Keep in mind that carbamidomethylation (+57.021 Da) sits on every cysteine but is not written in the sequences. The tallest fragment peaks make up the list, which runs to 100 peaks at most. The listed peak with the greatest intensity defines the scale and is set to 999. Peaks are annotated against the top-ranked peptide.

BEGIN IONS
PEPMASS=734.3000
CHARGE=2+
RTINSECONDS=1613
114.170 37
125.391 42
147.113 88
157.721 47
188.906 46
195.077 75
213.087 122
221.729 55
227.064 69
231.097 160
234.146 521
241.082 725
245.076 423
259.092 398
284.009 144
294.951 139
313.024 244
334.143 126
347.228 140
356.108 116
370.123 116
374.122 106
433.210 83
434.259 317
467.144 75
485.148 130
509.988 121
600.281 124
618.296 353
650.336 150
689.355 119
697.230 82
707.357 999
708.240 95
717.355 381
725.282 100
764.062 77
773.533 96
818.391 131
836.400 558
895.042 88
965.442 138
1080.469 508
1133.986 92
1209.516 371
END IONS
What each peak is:
mz,ion
147.113,y1
227.064,ED-H2O internal
231.097,a2
234.146,y2
241.082,b2-H2O
245.076,ED internal
259.092,b2
347.228,y3
356.108,EED-H2O internal
370.123,b3-H2O
374.122,EED internal
434.259,y4
485.148,b4-H2O
650.336,y6
707.357,y7
818.391,y8-H2O
836.400,y8
965.442,y9
1080.469,y10
1209.516,y11
Candidate: EEEDEEGSESISK
Reliability: 99%
Theoretical neutral mass: 1466.5896 Da | Error: -2.9 ppm | Matched intensity: 68% | Cleavages seen: 10 of 12 | From protein: Protein phosphatase methylesterase 1 (PPME1, Q9Y570) | Organism: Homo sapiens | Order not shown by the fragments: S8-E9

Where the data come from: The sample analysed here came from Homo sapiens. Peptides were fragmented with HCD.